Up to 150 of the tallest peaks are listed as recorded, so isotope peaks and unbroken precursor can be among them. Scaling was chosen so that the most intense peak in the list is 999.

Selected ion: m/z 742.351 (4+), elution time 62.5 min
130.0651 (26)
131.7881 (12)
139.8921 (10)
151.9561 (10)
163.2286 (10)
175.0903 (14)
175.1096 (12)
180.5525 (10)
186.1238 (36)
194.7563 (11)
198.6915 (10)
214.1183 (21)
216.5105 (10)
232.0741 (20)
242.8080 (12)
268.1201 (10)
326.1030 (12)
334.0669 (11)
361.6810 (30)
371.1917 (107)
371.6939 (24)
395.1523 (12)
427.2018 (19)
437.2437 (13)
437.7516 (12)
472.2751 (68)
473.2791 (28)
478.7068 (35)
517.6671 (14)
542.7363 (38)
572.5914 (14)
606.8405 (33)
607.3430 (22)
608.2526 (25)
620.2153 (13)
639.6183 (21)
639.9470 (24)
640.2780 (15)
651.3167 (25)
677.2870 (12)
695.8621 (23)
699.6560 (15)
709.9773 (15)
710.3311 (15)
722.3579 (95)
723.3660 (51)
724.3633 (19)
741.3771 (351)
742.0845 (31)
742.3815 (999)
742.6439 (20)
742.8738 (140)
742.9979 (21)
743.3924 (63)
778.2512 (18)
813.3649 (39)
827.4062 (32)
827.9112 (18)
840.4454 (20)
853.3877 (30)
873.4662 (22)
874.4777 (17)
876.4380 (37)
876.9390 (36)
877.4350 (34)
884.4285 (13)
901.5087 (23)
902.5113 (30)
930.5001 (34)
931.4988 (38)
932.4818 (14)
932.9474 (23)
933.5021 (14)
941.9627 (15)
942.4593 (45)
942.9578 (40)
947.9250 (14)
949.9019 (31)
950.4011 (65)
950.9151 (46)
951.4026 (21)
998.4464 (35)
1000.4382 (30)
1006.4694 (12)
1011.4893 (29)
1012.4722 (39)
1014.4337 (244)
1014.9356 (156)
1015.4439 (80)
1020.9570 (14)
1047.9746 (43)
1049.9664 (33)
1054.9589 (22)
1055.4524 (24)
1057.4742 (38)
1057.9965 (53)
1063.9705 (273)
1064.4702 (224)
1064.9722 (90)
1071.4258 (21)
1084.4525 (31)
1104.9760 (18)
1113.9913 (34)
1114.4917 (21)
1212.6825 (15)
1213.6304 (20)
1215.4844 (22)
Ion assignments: [(472.2751, "y4"), (371.1917, "y7^2"), (840.4454, "y8"), (695.8621, "y12^2"), (876.4380, "y15^2"), (941.9627, "y16^2"), (1057.4742, "y18^2"), (651.3167, "b6"), (722.3579, "b7"), (361.6810, "b7^2"), (853.3877, "b8"), (427.2018, "b8^2"), (478.7068, "b9^2"), (1084.4525, "b10"), (542.7363, "b10^2"), (1215.4844, "b11"), (608.2526, "b11^2"), (950.4011, "b16^2"), (1014.4337, "b17^2"), (1063.9705, "b18^2"), (932.9474, "y16-H2O^2"), (1113.9913, "y19-H2O^2"), (1054.9589, "b18-H2O^2"), (1104.9760, "b19-NH3^2"), (232.0741, "int(CQ)"), (371.6939, "y7^2 isotope"), (473.2791, "y4 isotope"), (723.3660, "b7 isotope"), (724.3633, "b7 2nd isotope"), (876.9390, "y15^2 isotope"), (877.4350, "y15^2 2nd isotope"), (1014.9356, "b17^2 isotope"), (1015.4439, "b17^2 2nd isotope"), (1055.4524, "b18-H2O^2 isotope"), (1064.4702, "b18^2 isotope"), (1064.9722, "b18^2 2nd isotope"), (1114.4917, "y19-H2O^2 isotope")]
Hits:
#1 VHTQGQAMCQMVFDHWQVVPGDPLDK	probable, 90%
Modified residues: none
Elemental formula: C130H196N36O38S3
Calculated mass: 2965.3673 Da
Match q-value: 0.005
From protein: Pre-mRNA-splicing factor cwf10 (cwf10, O94316)
Position in protein: 903-928
Measured neutral mass: 2965.375 Da

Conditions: Taxonomy: Schizosaccharomyces pombe. Conditions of this sample: strain: h- cwf28-TAP::KanMX4; genotype: Cwf28 C-terminally TAP-tagged; material: tandem affinity purification eluate from cells; treatment: bait: Cwf28-TAP; medium: YE + 5S, 32 °C; extract: tandem affinity purification, tryptic digest. The peptides come from proteins digested with trypsin. Tandem mass spectra were obtained on LTQ Orbitrap Elite by means of HCD fragmentation.